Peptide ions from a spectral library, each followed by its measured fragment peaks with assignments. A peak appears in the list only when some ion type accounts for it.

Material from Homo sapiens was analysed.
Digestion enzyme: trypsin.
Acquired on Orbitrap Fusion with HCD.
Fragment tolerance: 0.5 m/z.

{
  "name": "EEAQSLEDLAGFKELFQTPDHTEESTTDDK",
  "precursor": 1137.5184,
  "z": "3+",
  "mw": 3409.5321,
  "peakList": {"129.1": [323, "y1-H2O"], "147.1": [268, "y1"], "231.1": [350, "a2"], "241.1": [197, "b2-H2O"], "259.1": [471, "b2"], "262.2": [732, "y2"], "312.2": [529, "b3-H2O"], "330.1": [409, "b3"], "440.2": [364, "b4-H2O"], "458.2": [209, "b4"], "478.3": [217, "y4"], "527.2": [327, "b5-H2O"], "582.0": [275, "y10²⁺"], "622.3": [276, "y16³⁺"], "666.4": [395, "y6"], "688.0": [1000, "y12²⁺"], "795.3": [267, "y7"], "924.5": [336, "y8"], "932.7": [212, "y16²⁺"], "985.5": [521, "y26³⁺"], "997.4": [308, "y17²⁺ or b9-H2O"], "1025.5": [440, "y9"], "1163.4": [949, "y20²⁺"], "1198.9": [982, "y21²⁺"], "1255.4": [614, "y22²⁺"], "1313.1": [878, "y23²⁺"], "1374.6": [997, "y12"], "1375.7": [645, "y12 13C"], "1434.0": [480, "y25²⁺"], "1475.7": [295, "y13"]}
}
Conf.: 0.99

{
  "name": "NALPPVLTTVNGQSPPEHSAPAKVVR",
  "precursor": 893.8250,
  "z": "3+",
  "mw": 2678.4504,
  "peakList": {"175.2": [14, "y1"], "186.1": [60, "b2"], "282.2": [23, "b3-NH3"], "299.2": [107, "b3"], "644.6": [120, "y12²⁺ or b13-H2O²⁺"], "669.5": [31, "y6"], "670.5": [13, "y6 13C"], "762.4": [40, "y22³⁺"], "788.9": [83, "y23-NH3³⁺ or y23-H2O³⁺"], "794.9": [1000, "y23³⁺"], "827.5": [26, "y8"], "837.7": [32, "y16²⁺"], "849.5": [24, "b17-H2O²⁺"], "937.8": [26, "y18²⁺"], "964.6": [21, "y9"], "965.7": [14, "y9 13C"], "988.4": [70, "y19²⁺"], "1044.9": [49, "y20²⁺"], "1142.9": [97, "y22²⁺"], "1191.5": [569, "y23²⁺"]}
}
Conf.: 0.99

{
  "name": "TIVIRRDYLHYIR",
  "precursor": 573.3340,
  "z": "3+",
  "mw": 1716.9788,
  "peakList": {"136.1": [123, "imm. Y"], "175.1": [389, "y1"], "187.2": [652, "a2"], "215.1": [168, "b2"], "226.2": [60, "y3²⁺"], "271.3": [37, "y2-NH3"], "288.3": [31, "y2"], "294.8": [81, "y4²⁺"], "370.5": [63, "b6²⁺"], "427.9": [1000, "b7²⁺"], "451.3": [101, "y3"], "625.6": [87, "b10-H2O²⁺"], "634.5": [386, "b10²⁺"], "715.8": [302, "b11²⁺"], "864.6": [401, "y6"], "865.5": [222, "y6 13C"], "962.6": [21, "y7-NH3"], "979.6": [59, "y7"], "980.6": [33, "y7 13C"], "1000.6": [31, "b8-NH3"], "1113.7": [61, "b9-NH3"], "1114.7": [44, "b9-NH3 13C"], "1118.6": [21, "y8-NH3"], "1135.6": [20, "y8"]}
}
Conf.: 0.99